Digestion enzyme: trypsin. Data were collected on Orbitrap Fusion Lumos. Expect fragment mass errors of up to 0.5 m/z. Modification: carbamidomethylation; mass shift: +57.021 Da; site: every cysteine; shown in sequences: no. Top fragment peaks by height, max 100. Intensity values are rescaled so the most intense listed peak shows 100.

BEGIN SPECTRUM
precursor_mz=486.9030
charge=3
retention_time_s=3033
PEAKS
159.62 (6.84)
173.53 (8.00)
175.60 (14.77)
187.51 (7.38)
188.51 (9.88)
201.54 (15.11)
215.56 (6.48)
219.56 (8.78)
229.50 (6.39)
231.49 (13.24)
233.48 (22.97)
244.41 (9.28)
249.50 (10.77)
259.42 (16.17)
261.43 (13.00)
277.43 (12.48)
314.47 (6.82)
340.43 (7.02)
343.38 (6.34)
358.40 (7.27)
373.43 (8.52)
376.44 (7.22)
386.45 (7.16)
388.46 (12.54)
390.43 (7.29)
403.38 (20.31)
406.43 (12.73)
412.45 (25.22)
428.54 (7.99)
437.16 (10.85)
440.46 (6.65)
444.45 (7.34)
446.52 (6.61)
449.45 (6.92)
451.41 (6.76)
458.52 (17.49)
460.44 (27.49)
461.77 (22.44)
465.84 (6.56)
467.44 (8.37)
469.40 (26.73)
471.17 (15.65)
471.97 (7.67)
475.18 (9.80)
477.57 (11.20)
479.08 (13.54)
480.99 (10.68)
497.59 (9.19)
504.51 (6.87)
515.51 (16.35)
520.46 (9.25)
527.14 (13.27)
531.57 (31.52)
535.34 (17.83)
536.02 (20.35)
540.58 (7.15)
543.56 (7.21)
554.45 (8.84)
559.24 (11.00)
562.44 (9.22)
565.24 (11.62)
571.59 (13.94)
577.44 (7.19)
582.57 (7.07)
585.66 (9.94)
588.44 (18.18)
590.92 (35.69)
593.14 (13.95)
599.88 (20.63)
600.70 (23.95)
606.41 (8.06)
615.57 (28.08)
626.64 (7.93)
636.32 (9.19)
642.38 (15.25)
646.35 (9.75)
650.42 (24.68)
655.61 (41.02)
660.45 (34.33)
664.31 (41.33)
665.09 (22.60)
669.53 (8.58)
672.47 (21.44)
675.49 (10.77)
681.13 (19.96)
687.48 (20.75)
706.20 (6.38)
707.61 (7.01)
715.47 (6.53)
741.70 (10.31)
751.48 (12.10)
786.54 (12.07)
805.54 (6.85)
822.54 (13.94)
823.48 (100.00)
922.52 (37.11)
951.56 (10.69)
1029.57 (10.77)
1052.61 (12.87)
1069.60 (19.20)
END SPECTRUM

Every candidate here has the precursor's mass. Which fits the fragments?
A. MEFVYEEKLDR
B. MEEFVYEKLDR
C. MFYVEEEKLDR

B, i.e. MEEFVYEKLDR.

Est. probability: 0.99
Fragment assignments: 403.38 y3, 412.45 y6 2+, 461.77 y7 2+, 480.99 precursor-H2O 3+, 531.57 y4, 535.34 y8 2+, 590.92 y9-H2O 2+, 599.88 y9 2+, 636.32 b5, 655.61 y10-H2O 2+, 660.45 y5, 664.31 y10 2+, 823.48 y6, 922.52 y7, 1052.61 y8-NH3, 1069.60 y8